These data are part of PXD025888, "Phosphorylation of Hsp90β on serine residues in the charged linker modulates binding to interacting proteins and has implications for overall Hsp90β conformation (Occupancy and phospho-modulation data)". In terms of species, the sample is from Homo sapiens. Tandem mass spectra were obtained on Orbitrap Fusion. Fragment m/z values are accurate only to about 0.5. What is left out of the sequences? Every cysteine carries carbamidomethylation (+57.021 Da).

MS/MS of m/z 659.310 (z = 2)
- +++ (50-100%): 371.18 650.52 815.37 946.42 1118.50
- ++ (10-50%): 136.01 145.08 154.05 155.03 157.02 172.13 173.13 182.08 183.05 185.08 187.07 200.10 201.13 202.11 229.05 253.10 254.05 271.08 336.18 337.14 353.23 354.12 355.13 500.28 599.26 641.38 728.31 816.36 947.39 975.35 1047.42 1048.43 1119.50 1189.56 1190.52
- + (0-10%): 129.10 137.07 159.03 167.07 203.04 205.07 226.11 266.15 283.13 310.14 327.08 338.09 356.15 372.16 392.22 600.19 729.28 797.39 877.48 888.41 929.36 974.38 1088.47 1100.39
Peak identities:
  159.03 immonium W
  167.07 y1-H2O+
  172.13 a2+
  182.08 b2-H2O+
  185.08 y1+
  200.10 b2+
  253.10 b3-H2O+
  254.05 b3-NH3+
  271.08 b3+
  353.23 y2-H2O+
  354.12 b4-H2O+ or y2-NH3+
  355.13 b4-NH3+
  356.15 b4-NH3+ M+1
  371.18 y2+
  372.16 b4+
  500.28 y3+
  599.26 y4+
  600.19 y4+ M+1
  650.52 prec-H2O++
  728.31 y5+
  729.28 y5+ M+1
  797.39 y6-H2O+
  815.37 y6+
  816.36 y6+ M+1
  946.42 y7+
  947.39 b9+
  1047.42 y8+
  1048.43 y8+ M+1
  1100.39 y9-H2O+
  1118.50 y9+
  1119.50 y9+ M+1
  1189.56 y10+
  1190.52 y10+ M+1
Suggested sequence: QAATMSEVEWR[+10.0083] (99%)
PTMs: a heavy SILAC label on R11
Molecular formula: C49[13C]6H86N12[15N]4O19S
Monoisotopic mass: 1316.6059 Da
Share of listed intensity explained: 68%
Bonds covered: 10 of 10
Protein match: Signal recognition particle subunit SRP68 (SRP68, Q9UHB9)
Position in protein: 289-299
Organism: Homo sapiens